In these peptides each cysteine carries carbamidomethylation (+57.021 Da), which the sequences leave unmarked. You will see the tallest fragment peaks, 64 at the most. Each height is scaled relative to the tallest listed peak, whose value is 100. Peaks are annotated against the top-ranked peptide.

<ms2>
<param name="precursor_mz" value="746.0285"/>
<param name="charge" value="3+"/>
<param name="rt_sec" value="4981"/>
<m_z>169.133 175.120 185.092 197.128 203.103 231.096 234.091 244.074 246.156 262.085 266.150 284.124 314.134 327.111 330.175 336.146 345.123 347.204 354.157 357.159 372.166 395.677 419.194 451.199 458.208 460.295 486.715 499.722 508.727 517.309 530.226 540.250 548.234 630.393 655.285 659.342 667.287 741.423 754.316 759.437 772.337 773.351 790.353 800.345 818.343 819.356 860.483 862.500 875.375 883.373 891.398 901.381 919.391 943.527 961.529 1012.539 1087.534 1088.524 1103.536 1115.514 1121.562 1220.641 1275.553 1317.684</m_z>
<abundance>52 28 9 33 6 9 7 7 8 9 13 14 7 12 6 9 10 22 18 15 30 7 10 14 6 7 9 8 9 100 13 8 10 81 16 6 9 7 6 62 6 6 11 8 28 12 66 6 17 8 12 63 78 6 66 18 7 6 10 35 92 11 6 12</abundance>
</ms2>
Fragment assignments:
m/z 175.120: y1 +R
m/z 246.156: y2 +A
m/z 347.204: y3 +T
m/z 517.309: y5 +GL
m/z 630.393: y6 +L
m/z 759.437: y7 +E
m/z 860.483: y8 +T
m/z 961.529: y9 +T
m/z 1121.562: y10 +C
m/z 1220.641: y11 +V
m/z 1317.684: y12 +P
m/z 659.342: y12(2+)
m/z 372.166: b3 +FSH
m/z 540.250: b5 +PA
m/z 655.285: b6 +D
m/z 818.343: b7 +Y
m/z 919.391: b8 +T
m/z 508.727: b9(2+) +P
m/z 1115.514: b10 +V
m/z 1275.553: b11 +C
m/z 330.175: y3-NH3
m/z 741.423: y7-H2O
m/z 943.527: y9-H2O
m/z 354.157: b3-H2O
m/z 800.345: b7-H2O
m/z 901.381: b8-H2O
m/z 451.199: b8-H2O(2+)
m/z 499.722: b9-H2O(2+)
m/z 790.353: a7
m/z 891.398: a8
m/z 169.133: int(PV-CO)
m/z 185.092: int(TT-H2O)
m/z 197.128: int(PV)
m/z 203.103: int(TT)
m/z 231.096: int(TE)
m/z 234.091: int(CT-CO)
m/z 244.074: int(CT-H2O)
m/z 262.085: int(CT)
m/z 284.124: int(PAD)
m/z 357.159: int(PVC)
m/z 458.208: int(TPVC)
m/z 548.234: int(PADYT)
Putative peptide: FSHPADYTPVCTTELGLTAR - 99%
Modifications: only the fixed ones
Precursor mass error: +0.3 ppm
Bonds covered: 15 of 19
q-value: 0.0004
From protein: Antioxidant protein LsfA (Rmet_2654, Q1LJZ7)
Precursor neutral mass: 2235.064 Da
Termini: one end was not made by the enzyme
Order taken from the database: F1-H3, P4-A5, G16-L17

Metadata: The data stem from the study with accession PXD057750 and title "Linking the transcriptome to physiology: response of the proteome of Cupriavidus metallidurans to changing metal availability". Sample: Cupriavidus metallidurans CH34. Experimental condition: medium: Tris-buffered mineral salt medium with sodium gluconate. Peptides were produced with trypsin as the protease. Acquisition details: instrument Orbitrap Exploris 480, fragmentation HCD.